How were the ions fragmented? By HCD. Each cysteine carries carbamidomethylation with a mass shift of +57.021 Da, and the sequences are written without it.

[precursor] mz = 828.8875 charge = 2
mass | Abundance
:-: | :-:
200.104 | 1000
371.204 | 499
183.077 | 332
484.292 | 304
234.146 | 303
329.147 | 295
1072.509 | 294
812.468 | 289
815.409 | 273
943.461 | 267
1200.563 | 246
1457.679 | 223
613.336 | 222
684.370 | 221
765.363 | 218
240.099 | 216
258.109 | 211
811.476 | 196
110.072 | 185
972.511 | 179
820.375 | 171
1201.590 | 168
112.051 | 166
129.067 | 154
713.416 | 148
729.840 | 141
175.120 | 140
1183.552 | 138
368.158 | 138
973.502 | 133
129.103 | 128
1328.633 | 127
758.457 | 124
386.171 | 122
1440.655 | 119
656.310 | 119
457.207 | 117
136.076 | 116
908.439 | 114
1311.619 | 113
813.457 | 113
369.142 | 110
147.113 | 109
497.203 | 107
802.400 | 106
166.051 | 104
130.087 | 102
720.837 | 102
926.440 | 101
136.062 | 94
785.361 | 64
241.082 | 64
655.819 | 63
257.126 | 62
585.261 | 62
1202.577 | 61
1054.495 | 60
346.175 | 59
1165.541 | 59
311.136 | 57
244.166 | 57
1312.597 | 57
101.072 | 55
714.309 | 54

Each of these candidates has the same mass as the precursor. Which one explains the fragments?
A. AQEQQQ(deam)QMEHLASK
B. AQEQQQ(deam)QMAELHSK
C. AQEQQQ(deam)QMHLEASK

B, that is, AQEQQQ(deam)QMAELHSK. b and y ion matches: 14 for A, 17 for B and 14 for C.

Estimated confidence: 99%
Annotation:
ion	m/z
immonium Q	101.072
immonium H	110.072
y1-H2O	129.103
y1-NH3	130.087
y1	147.113
b2-NH3	183.077
b2	200.104
y2	234.146
internal QE-H2O	240.099
internal QQ	257.126
internal QE	258.109
b3-H2O	311.136
b3	329.147
internal QEQ-H2O	368.158
y3	371.204
internal QEQ	386.171
b4	457.207
y4	484.292
b5	585.261
y5	613.336
y11-H2O++	655.819
y11-NH3++	656.310
y6	684.370
b6	714.309
y12-NH3++	720.837
y7	815.409
precursor-NH3++	820.375
y8-NH3	926.440
y8	943.461
y9-H2O	1054.495
y9	1072.509
y10-NH3	1183.552
y10	1200.563
y11-NH3	1311.619
y11	1328.633
y12-NH3	1440.655
y12	1457.679